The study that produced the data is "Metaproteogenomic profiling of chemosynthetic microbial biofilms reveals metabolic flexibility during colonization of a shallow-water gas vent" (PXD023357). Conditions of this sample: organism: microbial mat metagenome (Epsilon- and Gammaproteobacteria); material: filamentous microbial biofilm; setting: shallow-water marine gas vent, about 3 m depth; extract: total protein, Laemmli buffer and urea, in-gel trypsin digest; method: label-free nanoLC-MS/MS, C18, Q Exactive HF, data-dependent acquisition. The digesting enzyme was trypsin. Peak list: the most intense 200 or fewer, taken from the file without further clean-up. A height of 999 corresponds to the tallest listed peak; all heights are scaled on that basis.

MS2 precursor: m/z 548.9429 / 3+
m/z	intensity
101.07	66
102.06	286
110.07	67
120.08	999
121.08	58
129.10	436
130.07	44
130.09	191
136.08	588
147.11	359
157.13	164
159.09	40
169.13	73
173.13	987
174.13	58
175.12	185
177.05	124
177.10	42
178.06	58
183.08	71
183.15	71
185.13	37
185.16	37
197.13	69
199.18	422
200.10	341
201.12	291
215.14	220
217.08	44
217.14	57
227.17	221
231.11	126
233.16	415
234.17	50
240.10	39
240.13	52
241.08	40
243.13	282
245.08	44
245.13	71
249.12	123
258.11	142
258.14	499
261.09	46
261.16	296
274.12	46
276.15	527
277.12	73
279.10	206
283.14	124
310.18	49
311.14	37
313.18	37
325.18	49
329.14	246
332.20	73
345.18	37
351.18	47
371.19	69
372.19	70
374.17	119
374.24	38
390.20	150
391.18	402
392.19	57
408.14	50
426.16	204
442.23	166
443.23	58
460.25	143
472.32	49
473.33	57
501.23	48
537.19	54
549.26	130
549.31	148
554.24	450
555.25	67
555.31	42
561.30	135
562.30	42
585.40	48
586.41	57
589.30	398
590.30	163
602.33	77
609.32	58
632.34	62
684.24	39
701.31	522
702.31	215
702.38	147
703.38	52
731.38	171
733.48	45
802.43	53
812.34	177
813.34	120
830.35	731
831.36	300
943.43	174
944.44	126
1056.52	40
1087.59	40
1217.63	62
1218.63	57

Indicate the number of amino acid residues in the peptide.
Residues: 13.

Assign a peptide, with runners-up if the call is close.
FIAQELIEFYDEK
Confidence in the match: 99%

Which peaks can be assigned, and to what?
Q immonium: 101.07
E immonium: 102.06
F immonium: 120.08
F immonium isotope: 121.08
y1-H2O: 129.10
y2-NH3++: 130.07
y1-NH3: 130.09
Y immonium: 136.08
y1: 147.11
int. IA-CO: 157.13
int. IA: 185.13
int. LI-CO: 199.18
int. AQ: 200.10
int. EL-CO: 215.14
int. DE-CO: 217.08
int. LI: 227.17
a2: 233.16
a2 isotope: 234.17
int. QE-H2O: 240.10
int. EL: 243.13
int. DE: 245.08
int. EF-CO: 249.12
int. QE: 258.11
y2-H2O: 258.14
b2: 261.16
y2: 276.15
int. EF: 277.12
int. YD: 279.10
int. FY-CO: 283.14
int. FY: 311.14
int. IAQ: 313.18
int. AQE: 329.14
b3: 332.20
int. QEL: 371.19
int. IEF-H2O: 372.19
int. IEF: 390.20
y3: 391.18
y3 isotope: 392.19
int. YDE: 408.14
int. FYD: 426.16
int. IAQE: 442.23
int. IAQE isotope: 443.23
b4: 460.25
y4: 554.24
y4 isotope: 555.25
a5: 561.30
a5 isotope: 562.30
b5: 589.30
b5 isotope: 590.30
y5: 701.31
y5 isotope: 702.31
b6: 702.38
b6 isotope: 703.38
y6-H2O: 812.34
y6-H2O isotope: 813.34
y6: 830.35
y6 isotope: 831.36
y7: 943.43
y7 isotope: 944.44
y8: 1056.52

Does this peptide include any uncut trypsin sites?
No site was missed.

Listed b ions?
b2, b3, b4, b5 and b6.

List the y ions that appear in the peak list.
y1, y2, y3, y4, y5, y6, y7 and y8.

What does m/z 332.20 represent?
You are looking at b3 at m/z 332.20, which corresponds to the first 3 residues (FIA), charge 1+.